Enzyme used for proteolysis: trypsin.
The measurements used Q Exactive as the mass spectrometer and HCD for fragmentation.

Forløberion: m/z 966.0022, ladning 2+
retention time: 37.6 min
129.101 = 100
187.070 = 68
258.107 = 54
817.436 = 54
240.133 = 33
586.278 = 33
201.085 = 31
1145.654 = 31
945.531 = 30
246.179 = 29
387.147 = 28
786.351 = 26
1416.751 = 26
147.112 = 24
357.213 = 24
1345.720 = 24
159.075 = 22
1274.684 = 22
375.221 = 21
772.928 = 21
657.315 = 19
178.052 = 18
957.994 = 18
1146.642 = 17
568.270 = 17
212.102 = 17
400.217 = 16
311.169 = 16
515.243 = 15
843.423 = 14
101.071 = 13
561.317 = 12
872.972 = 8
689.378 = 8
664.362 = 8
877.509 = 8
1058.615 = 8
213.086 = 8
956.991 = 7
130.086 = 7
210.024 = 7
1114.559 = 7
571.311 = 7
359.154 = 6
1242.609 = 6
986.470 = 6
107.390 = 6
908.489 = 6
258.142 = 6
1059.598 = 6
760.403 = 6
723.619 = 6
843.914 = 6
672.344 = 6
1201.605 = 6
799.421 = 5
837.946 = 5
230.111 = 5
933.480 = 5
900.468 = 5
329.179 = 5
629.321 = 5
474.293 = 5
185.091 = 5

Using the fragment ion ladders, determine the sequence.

The precursor at m/z 966.0022, charge 2+, has a neutral mass of 1929.990 Da.

Starting from water plus a proton (19.018), the y series reads from the C-terminus:
y1 147.112: +128.094 = K
y2 246.179: +99.067 = V
y3 375.221: +129.042 = E
y4 474.293: +99.072 = V
y5 561.317: +87.024 = S
y ion 689.378: +128.061 = possibly Q, or A + G (order not shown)
y ion 760.403: +71.025 = A
y ion 817.436: +57.033 = G
y ion 945.531: +128.095 = K
y ion 1058.615: +113.084 = L/I
y ion 1145.654: +87.039 = S
y ion 1274.684: +129.030 = E
y ion 1345.720: +71.036 = A
y ion 1416.751: +71.031 = A
From the last y ion to the intact peptide (MH+): 514.25 = a gap (residues unknown)

Starting from a proton (1.007), the b series reads from the N-terminus:
b ion 187.070: +186.063 = possibly W, or A + D, or E + G (order not shown)
b ion 258.107: +71.037 = A
b ion 387.147: +129.040 = E
b ion 515.243: +128.096 = K
b ion 586.278: +71.035 = A
b ion 657.315: +71.037 = A
b ion 786.351: +129.036 = E
b ion 986.470: +200.119 = possibly L/I + S, or T + V (order not shown)
b ion 1114.559: +128.089 = K
b ion 1242.609: +128.050 = possibly Q, or A + G (order not shown)

These steps get as far as (186.063 Da)AEKAAESLKGA(128.061 Da)SVEVK, leaving the gaps open. L is written for L/I.

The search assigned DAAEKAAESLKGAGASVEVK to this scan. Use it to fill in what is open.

- DA: calculated 186.064, observed 186.063
- GA: calculated 128.059, observed 128.061
Its calculated mass is 1930.001 Da, and the precursor gives 1929.990.

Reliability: 0.99
Peak labels: y1+ at 147.112, y2+ at 246.179, y3+ at 375.221, y4+ at 474.293, y5+ at 561.317, y7+ at 689.378, y8+ at 760.403, y9+ at 817.436, y10+ at 945.531, y11+ at 1058.615, y12+ at 1145.654, y13+ at 1274.684, y14+ at 1345.720, y15+ at 1416.751, y16++ at 772.928, y18++ at 872.972, y19++ at 908.489, b2+ at 187.070, b3+ at 258.107, b4+ at 387.147, b5+ at 515.243, b6+ at 586.278, b7+ at 657.315, b8+ at 786.351, b10+ at 986.470, b11+ at 1114.559, b13+ at 1242.609, b18++ at 843.423, y1-H2O+ at 129.101, y1-NH3+ at 130.086, y3-H2O+ at 357.213, y7-NH3+ at 672.344, y9-H2O+ at 799.421, y14-H2O++ at 664.362, b6-H2O+ at 568.270, a2+ at 159.075, a3+ at 230.111, a4+ at 359.154, a7+ at 629.321, p-H2O++ at 956.991, AE internal at 201.085, EK-H2O internal at 240.133, EK internal at 258.142, AEK-H2O internal at 311.169, AEK internal at 329.179, AAEK internal at 400.217